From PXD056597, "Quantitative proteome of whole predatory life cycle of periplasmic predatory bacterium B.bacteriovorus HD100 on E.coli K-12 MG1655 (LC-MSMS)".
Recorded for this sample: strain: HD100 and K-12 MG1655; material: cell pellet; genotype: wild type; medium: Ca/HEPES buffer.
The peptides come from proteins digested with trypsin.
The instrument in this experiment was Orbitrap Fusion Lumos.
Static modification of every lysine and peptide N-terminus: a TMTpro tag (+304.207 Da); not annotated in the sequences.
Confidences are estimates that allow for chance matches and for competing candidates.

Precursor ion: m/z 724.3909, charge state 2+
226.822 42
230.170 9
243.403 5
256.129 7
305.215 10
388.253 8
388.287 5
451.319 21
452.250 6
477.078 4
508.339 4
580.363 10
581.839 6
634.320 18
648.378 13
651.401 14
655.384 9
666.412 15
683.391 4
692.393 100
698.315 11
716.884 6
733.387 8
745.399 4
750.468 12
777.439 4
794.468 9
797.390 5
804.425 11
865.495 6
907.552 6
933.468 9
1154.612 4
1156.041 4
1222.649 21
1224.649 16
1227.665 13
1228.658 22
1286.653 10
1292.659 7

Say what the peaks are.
{"y1": 451.32, "y2": 580.36, "y3": 651.40, "y4": 750.47, "y5": 865.50, "b1": 452.25, "b3": 698.32, "b4": 797.39, "b3-CH4SO": 634.32, "b4-CH4SO": 733.39, "b5-CH4SO": 804.43, "b6-CH4SO": 933.47, "precursor-CH4SO++": 692.39, "whole tag": 305.22}

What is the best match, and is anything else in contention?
{"M(ox)MDVAEK": 0.95}

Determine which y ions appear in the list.
y1, y2, y3, y4 and y5.

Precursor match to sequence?
The theoretical value, m/z 724.3927, yields a relative error of -2.4 ppm.

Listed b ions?
b1, b3 and b4.